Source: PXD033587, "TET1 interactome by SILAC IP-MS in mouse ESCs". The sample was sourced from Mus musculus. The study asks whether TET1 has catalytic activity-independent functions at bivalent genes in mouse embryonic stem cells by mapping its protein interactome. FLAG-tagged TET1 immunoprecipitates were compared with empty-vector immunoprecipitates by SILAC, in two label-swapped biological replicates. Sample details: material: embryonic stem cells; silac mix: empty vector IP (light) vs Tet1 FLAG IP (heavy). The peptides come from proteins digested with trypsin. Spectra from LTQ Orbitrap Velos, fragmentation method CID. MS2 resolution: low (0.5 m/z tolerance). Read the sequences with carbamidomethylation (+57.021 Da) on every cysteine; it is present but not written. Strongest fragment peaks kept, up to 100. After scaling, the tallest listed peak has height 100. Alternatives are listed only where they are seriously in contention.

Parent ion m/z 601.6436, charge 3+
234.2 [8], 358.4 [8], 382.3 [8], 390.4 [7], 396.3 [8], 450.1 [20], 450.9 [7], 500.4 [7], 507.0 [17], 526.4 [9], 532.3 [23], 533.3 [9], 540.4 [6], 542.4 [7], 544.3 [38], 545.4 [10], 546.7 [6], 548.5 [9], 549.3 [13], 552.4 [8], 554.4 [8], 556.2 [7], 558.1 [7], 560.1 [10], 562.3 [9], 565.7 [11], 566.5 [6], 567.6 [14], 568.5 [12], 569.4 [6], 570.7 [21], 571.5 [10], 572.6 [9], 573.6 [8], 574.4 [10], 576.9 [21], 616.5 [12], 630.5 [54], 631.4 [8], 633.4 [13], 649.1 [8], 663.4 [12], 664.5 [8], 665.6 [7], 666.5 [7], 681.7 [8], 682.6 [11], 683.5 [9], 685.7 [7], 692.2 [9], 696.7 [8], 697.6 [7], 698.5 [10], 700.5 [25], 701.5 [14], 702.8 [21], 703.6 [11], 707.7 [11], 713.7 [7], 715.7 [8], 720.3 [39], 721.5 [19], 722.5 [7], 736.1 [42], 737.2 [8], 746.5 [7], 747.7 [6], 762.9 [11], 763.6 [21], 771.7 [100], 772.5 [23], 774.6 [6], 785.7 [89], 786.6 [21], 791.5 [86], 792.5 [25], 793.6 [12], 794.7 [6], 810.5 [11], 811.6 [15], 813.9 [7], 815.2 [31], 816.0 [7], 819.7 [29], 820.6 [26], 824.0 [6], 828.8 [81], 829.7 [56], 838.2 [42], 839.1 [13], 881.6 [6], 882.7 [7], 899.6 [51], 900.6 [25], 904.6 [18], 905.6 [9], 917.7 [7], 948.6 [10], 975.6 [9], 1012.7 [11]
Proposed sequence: RCSAGMGALAQRPGGVSK
Posterior probability: 0.99
Other candidates: nothing close
Elemental formula: C72H127N27O23S2 | Theoretical neutral mass: 1801.9040 Da | Mass error: +2.8 ppm | Explained intensity: 46% | Cleavages seen: 12 of 17 | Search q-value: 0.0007 | Protein's organism: Mus musculus | Measured neutral mass: 1801.909 Da | Order not shown by the fragments: C2-G5, P13-G14, S17-K18
Assignments: y_2 at 234.2, y_4 at 390.4, y_10^2 at 507.0, y_6-18 at 526.4, b_5 at 532.3, b_5 iso1 at 533.3, y_11^2 at 542.4, y_6 at 544.3, y_6 iso1 at 545.4, b_11^2 at 552.4, b_12^2 at 630.5, b_6 at 663.4, y_7-18 at 682.6, y_7 or y_15^2 at 700.5, b_14^2 at 707.7, b_7 at 720.3, b_7 iso1 at 721.5, b_15^2 at 736.1, b_16^2 at 785.7, b_8 at 791.5, b_8 iso1 at 792.5, y_8-17 at 811.6, y_17^2 at 824.0, b_17^2 or y_8 at 828.8, y_9 at 899.6, y_9 iso1 at 900.6, b_9 at 904.6, b_9 iso1 at 905.6, b_10 at 975.6, y_10 at 1012.7